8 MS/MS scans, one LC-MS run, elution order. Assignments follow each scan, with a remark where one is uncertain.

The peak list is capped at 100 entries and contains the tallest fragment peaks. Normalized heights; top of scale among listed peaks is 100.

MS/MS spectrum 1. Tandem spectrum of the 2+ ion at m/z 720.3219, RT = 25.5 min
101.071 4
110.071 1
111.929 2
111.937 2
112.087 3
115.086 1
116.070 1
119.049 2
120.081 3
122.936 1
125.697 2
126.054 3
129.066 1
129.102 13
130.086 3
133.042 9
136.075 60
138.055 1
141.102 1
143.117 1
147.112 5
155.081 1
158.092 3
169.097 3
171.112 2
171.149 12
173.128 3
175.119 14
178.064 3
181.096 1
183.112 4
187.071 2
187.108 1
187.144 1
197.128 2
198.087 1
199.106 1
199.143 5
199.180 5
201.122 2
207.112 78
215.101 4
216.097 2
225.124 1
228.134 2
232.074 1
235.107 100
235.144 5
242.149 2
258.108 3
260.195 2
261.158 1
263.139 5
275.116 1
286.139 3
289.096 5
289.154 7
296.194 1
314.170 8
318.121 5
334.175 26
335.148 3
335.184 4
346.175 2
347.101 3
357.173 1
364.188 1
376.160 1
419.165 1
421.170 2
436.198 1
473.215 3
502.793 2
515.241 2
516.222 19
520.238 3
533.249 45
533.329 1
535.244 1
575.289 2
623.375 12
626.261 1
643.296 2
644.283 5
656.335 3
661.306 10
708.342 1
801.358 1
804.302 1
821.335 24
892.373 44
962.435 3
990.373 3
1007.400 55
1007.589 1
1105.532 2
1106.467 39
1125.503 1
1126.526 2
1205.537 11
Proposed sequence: AYVVDAC[+57.0215]QPTC[+57.0215]R
Probability: 0.99
Identified fragments:
- imm. Q, 101.071
- imm. R-17, 112.087
- imm. C(cam), 133.042
- imm. Y, 136.075
- y1-17, 158.092
- int. PT-28, 171.112
- int. VV-28, 171.149
- y1, 175.119
- int. PT-18, 181.096
- int. DA, 187.071
- int. VD-28, 187.108
- int. PT, 199.106
- int. VV, 199.143
- a2, 207.112
- int. VD, 215.101
- int. AC[+57.0215], 232.074
- b2, 235.107
- int. YV-28, 235.144
- int. YV, 263.139
- int. VDA, 286.139
- int. C[+57.0215]Q, 289.096
- int. VVD, 314.170
- y2-17, 318.121
- b3, 334.175
- y2, 335.148
- int. DAC[+57.0215], 347.101
- y3-17, 419.165
- y3, 436.198
- y4-18, 515.241
- y4-17, 516.222
- y4, 533.249
- y5-18, 643.296
- y5-17, 644.283
- y5, 661.306
- y6-17, 804.302
- y6, 821.335
- y7, 892.373
- y8-17, 990.373
- y8, 1007.400
- y9, 1106.467
- y10, 1205.537

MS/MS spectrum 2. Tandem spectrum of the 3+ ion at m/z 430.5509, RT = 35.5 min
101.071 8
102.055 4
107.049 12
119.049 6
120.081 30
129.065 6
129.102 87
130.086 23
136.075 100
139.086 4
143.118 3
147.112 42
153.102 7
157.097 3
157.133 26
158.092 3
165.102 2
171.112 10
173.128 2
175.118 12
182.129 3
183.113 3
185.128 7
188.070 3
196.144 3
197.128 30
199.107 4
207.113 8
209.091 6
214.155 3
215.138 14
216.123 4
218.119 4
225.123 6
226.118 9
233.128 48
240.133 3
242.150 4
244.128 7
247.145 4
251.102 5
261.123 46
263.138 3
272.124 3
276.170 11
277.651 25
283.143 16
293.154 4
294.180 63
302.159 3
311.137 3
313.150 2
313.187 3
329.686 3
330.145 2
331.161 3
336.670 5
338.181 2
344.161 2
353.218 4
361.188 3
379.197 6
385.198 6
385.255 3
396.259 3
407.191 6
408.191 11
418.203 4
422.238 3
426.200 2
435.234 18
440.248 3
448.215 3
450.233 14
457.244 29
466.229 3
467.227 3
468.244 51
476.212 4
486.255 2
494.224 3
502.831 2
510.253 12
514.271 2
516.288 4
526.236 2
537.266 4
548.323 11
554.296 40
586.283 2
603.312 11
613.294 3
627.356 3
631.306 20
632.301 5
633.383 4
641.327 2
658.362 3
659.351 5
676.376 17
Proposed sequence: EIKDYSPYFK
Probability: 0.99
Identified fragments:
- a1, 102.055
- imm. F, 120.081
- y1-18, 129.102
- y1-17, 130.086
- imm. Y, 136.075
- y1, 147.112
- a2, 215.138
- b2-18, 225.123
- int. PY-28, 233.128
- int. KD, 244.128
- int. YS, 251.102
- int. PY, 261.123
- y2-18, 276.170
- y4^2, 277.651
- int. YF-28, 283.143
- y2, 294.180
- int. YF, 311.137
- b3-18, 353.218
- int. KDY, 407.191
- int. PYF, 408.191
- y3, 457.244
- b4-18, 468.244
- b4, 486.255
- int. KDYS, 494.224
- y4-17, 537.266
- y4, 554.296
- b5-18, 631.306
- y5, 641.327

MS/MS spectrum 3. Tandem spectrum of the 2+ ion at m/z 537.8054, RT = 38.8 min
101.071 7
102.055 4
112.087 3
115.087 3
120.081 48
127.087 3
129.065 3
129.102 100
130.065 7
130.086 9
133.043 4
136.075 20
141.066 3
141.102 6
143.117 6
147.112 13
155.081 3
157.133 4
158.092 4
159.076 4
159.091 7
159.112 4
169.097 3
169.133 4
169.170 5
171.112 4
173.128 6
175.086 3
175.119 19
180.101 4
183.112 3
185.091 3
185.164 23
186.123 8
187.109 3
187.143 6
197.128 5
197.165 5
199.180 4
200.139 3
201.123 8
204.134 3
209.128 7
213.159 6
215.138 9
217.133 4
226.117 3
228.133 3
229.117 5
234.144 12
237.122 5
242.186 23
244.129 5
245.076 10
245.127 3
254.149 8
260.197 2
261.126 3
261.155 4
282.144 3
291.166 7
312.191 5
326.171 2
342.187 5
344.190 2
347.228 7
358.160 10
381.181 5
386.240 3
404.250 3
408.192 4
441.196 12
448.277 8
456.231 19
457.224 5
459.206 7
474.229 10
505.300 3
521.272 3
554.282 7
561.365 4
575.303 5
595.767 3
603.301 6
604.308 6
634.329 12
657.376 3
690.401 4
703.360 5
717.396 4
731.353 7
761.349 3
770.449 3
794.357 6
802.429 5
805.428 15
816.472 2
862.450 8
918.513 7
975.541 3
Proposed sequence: [+57.0215]-VLDELTLSK
Probability: 0.35
Identified fragments:
- imm. E, 102.055
- a1, 129.102
- y1-17, 130.086
- y1, 147.112
- y2, 234.144
- a2, 242.186
- y3, 347.228
- int. LDE, 358.160
- y4, 448.277
- int. DELT, 459.206
- y5, 561.365
- y6, 690.401
- y7, 805.428
- y8, 918.513

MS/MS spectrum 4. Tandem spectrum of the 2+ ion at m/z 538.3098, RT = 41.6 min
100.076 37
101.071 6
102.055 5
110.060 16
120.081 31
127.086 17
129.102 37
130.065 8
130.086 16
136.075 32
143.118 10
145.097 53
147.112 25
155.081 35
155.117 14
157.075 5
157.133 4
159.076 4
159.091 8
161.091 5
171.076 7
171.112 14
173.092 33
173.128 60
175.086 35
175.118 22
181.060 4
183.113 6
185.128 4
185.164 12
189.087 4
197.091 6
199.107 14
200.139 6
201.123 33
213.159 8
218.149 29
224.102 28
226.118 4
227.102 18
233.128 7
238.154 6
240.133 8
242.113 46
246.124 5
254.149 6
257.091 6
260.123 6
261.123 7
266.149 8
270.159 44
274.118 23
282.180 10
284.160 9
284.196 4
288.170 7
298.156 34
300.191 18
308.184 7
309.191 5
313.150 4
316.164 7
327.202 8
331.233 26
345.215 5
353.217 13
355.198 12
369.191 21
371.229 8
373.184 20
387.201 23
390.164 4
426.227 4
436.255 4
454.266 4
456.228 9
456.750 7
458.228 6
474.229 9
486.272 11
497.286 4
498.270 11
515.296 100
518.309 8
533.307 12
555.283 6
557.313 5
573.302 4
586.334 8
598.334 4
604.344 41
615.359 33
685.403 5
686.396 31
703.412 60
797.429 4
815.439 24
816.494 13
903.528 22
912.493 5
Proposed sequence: ATSIVAW[+15.9949]LAK
Probability: 0.90
Identified fragments:
- y1-18, 129.102
- y1-17, 130.086
- a2, 145.097
- y1, 147.112
- b2-18, 155.081
- imm. W, 159.091
- b2, 173.092
- y2-18, 200.139
- y2-17, 201.123
- y2, 218.149
- b3-18, 242.113
- b3, 260.123
- int. SIV-18, 282.180
- int. IVA, 284.196
- int. SIV, 300.191
- y3, 331.233
- b4-18, 355.198
- int. SIVA, 371.229
- int. VAW[+15.9949], 373.184
- int. AW[+15.9949]L, 387.201
- b5-18, 454.266
- int. IVAW[+15.9949], 486.272
- y4-18, 515.296
- y4, 533.307
- y5, 604.344
- y6, 703.412
- y7, 816.494
- y8, 903.528

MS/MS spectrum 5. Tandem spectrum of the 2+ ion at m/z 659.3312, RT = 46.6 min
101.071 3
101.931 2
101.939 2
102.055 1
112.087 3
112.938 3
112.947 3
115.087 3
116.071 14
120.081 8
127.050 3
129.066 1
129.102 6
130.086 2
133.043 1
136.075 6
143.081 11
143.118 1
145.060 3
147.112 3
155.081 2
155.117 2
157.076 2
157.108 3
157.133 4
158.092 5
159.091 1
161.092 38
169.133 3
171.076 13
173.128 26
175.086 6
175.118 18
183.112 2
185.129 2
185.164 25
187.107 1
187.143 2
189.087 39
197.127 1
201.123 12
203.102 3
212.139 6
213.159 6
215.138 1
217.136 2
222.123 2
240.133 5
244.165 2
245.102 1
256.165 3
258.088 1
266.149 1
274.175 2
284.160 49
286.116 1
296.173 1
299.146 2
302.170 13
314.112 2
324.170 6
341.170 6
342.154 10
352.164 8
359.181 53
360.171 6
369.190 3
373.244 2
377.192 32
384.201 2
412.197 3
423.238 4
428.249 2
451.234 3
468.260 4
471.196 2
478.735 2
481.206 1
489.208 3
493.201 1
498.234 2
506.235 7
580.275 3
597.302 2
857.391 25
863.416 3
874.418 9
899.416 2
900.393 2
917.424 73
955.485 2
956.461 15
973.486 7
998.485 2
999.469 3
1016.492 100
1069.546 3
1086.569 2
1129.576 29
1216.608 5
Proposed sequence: TVTVPM[+31.9898]YRYR
Probability: 0.85
Identified fragments:
- imm. R-17, 112.087
- imm. Y, 136.075
- y1-18, 157.108
- y1-17, 158.092
- a2, 173.128
- y1, 175.118
- b2-18, 183.112
- b2, 201.123
- a3, 274.175
- b3-18, 284.160
- b3, 302.170
- y6-17, 900.393
- y6, 917.424
- y7-17, 999.469
- y7, 1016.492
- y9, 1216.608

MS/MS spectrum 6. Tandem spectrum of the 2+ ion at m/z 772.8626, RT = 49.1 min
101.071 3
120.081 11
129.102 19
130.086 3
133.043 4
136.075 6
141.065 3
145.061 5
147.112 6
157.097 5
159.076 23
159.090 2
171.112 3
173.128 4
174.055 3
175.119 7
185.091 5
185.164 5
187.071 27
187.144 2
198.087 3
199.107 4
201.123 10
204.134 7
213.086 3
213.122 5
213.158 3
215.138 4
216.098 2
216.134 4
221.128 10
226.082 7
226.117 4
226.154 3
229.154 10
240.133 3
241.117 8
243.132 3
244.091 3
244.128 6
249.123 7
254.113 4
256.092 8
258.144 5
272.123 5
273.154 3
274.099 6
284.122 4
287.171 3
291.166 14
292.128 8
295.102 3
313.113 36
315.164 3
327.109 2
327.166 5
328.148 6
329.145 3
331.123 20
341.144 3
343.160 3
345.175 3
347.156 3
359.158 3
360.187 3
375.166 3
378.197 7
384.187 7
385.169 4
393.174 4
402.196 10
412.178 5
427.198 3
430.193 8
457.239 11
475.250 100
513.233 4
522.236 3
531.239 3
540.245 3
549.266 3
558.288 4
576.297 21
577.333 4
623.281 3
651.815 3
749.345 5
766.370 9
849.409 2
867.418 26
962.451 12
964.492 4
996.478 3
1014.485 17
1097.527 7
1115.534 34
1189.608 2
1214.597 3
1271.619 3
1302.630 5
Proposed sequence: DASGVTFTW[+3.9949]TPSSGK
Probability: 0.90
Identified fragments:
- imm. F, 120.081
- y1-18, 129.102
- y1-17, 130.086
- int. SG, 145.061
- y1, 147.112
- int. GV, 157.097
- a2, 159.076
- imm. W, 159.090
- int. TP-28, 171.112
- int. VT-28, 173.128
- int. PS, 185.091
- b2, 187.071
- int. ASG-18, 198.087
- int. TP, 199.107
- int. VT, 201.123
- y2, 204.134
- int. ASG, 216.098
- int. TF-28, 221.128
- int. SGV-18, 226.117
- int. GVT-18, 240.133
- int. SGV, 244.128
- int. TF, 249.123
- int. PSS-18, 254.113
- b3-18, 256.092
- int. GVT, 258.144
- int. PSS, 272.123
- y3-18, 273.154
- b3, 274.099
- y3, 291.166
- int. TW[+3.9949], 292.128
- b4-18, 313.113
- int. ASGV, 315.164
- int. PSSG, 329.145
- b4, 331.123
- int. SGVT, 345.175
- y4-18, 360.187
- int. TW[+3.9949]T-18, 375.166
- y4, 378.197
- int. TW[+3.9949]T, 393.174
- a5, 402.196
- b5-18, 412.178
- b5, 430.193
- y5-18, 457.239
- y5, 475.250
- b6-18, 513.233
- b6, 531.239
- int. TFTW[+3.9949], 540.245
- y10-18^2, 549.266
- y6-18, 558.288
- y6, 576.297
- y7-17, 749.345
- y7, 766.370
- y8-18, 849.409
- y8, 867.418
- y9-18, 996.478
- y9, 1014.485
- y10-18, 1097.527
- y10, 1115.534
- y11, 1214.597
- y12, 1271.619

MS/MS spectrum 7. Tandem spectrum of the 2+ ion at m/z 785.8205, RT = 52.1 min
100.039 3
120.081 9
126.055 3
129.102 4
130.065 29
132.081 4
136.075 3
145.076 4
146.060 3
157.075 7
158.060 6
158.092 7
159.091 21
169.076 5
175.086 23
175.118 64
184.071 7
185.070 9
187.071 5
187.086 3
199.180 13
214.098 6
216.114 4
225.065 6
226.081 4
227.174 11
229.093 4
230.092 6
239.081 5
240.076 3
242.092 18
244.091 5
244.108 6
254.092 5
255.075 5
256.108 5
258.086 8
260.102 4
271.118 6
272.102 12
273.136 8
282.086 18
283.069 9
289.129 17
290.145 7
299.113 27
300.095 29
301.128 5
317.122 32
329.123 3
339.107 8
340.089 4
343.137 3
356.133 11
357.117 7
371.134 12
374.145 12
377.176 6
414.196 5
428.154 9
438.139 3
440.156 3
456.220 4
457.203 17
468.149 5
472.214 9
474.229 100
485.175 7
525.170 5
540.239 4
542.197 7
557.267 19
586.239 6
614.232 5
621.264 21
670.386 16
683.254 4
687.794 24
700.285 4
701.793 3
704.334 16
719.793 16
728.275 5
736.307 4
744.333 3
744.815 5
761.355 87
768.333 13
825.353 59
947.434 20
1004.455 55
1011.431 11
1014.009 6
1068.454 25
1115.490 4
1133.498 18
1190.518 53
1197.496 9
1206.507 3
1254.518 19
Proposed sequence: NW[+15.9949]GEGWGFM[+15.9949]PSDR
Probability: 0.75
Identified fragments:
- imm. F, 120.081
- y1-17, 158.092
- imm. W, 159.091
- y1, 175.118
- int. GE, 187.071
- int. GW-28, 216.114
- int. GEG-18, 226.081
- int. GEG, 244.091
- int. GW, 244.108
- int. W[+15.9949]G, 260.102
- a2, 289.129
- y2, 290.145
- b2-18, 299.113
- b2-17, 300.095
- int. GWG, 301.128
- b2, 317.122
- b3-18, 356.133
- b3-17, 357.117
- b3, 374.145
- y3, 377.176
- y4-18, 456.220
- y4-17, 457.203
- y4, 474.229
- b4-18, 485.175
- b5-18, 542.197
- y5-64, 557.267
- y5, 621.264
- y6-64, 704.334
- y12-18^2, 719.793
- b6-18, 728.275
- y7-64, 761.355
- y6, 768.333
- y7, 825.353
- y8-64, 947.434
- y9-64, 1004.455
- y8, 1011.431
- y9, 1068.454
- y10-64, 1133.498
- y11-64, 1190.518
- y10, 1197.496
- y11, 1254.518

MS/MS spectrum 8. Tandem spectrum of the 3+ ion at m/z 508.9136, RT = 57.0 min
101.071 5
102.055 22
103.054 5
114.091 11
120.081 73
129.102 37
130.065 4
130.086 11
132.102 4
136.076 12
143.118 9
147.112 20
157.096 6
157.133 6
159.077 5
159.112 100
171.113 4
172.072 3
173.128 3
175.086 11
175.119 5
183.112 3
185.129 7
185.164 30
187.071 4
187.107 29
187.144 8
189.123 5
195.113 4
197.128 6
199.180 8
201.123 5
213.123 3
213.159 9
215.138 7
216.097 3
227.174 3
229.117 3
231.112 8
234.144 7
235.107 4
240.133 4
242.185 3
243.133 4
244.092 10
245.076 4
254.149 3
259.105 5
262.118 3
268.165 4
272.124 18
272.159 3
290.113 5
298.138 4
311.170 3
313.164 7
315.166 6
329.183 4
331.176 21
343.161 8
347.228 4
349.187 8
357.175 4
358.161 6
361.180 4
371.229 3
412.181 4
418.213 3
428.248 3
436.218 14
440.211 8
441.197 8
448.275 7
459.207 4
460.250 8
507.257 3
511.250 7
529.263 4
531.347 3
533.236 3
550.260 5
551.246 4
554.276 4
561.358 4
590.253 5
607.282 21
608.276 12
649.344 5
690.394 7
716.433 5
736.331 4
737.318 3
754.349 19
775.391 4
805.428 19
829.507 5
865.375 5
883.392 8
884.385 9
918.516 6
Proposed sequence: SVVGDALEFGNSW[+15.9949]K
Probability: 0.90
Identified fragments:
- imm. E, 102.055
- imm. F, 120.081
- y1-18, 129.102
- y1-17, 130.086
- y1, 147.112
- a2, 159.112
- b2, 187.107
- int. GDA, 244.092
- int. GNS, 259.105
- b3-18, 268.165
- int. VGD, 272.124
- y2-18, 331.176
- int. VGDA, 343.161
- y2, 349.187
- int. GDAL, 357.175
- y3, 436.218
- b5-18, 440.211
- b6-18, 511.250
- b6, 529.263
- y4-17, 533.236
- y4, 550.260
- y5-17, 590.253
- y5, 607.282
- y6-17, 737.318
- y6, 754.349
- y7-18, 865.375
- y7, 883.392

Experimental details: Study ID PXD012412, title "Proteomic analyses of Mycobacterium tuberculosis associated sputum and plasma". The study's record names Mycobacterium tuberculosis and Homo sapiens. Proteins digested by filter-aided sample preparation (FASP) with trypsin; shotgun LC-MS/MS on an Ultimate 3000 nano-LC coupled to a Q Exactive mass spectrometer, data-dependent acquisition. Conditions of this sample: extract: FASP tryptic digest. Digestion protease: trypsin. Fragment spectra were generated by HCD and measured on Q Exactive.